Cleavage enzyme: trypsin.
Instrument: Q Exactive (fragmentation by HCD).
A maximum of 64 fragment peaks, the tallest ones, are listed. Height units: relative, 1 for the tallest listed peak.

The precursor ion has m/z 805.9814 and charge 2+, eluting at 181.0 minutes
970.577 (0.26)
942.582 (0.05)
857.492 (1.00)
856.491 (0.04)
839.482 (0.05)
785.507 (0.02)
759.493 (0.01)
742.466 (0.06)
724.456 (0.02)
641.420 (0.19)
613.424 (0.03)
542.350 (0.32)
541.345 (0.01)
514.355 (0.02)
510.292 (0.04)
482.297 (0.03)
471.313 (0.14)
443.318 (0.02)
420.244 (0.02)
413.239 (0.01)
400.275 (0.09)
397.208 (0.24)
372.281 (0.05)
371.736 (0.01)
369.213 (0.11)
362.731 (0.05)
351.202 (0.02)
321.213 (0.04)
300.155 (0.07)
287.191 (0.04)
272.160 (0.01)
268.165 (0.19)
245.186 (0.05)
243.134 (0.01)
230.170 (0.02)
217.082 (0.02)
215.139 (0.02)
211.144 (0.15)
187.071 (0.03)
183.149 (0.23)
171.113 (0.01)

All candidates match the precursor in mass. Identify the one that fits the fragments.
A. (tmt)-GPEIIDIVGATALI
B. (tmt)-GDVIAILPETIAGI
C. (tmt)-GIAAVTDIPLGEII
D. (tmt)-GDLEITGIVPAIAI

The answer is C. The number of matched b and y ions is 2 for A, 1 for B, 9 for C and 1 for D.

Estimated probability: 99%
Annotation: 171.113 (internal-AV), 183.149 (internal-IP-CO), 187.071 (internal-GE), 211.144 (internal-IP), 215.139 (internal-EI-CO), 217.082 (internal-TD), 230.170 (whole tag), 243.134 (internal-EI), 245.186 (y2+), 268.165 (internal-PLG), 272.160 (internal-AVT), 287.191 (b1+), 300.155 (internal-LGE), 372.281 (a2+), 397.208 (internal-PLGE), 400.275 (b2+), 413.239 (y4-H2O+), 443.318 (a3+), 471.313 (b3+), 510.292 (internal-PLGEI), 514.355 (a4+), 542.350 (b4+), 613.424 (a5+), 641.420 (b5+), 724.456 (b6-H2O+), 742.466 (b6+), 839.482 (b7-H2O+), 857.492 (b7+), 942.582 (a8+), 970.577 (b8+)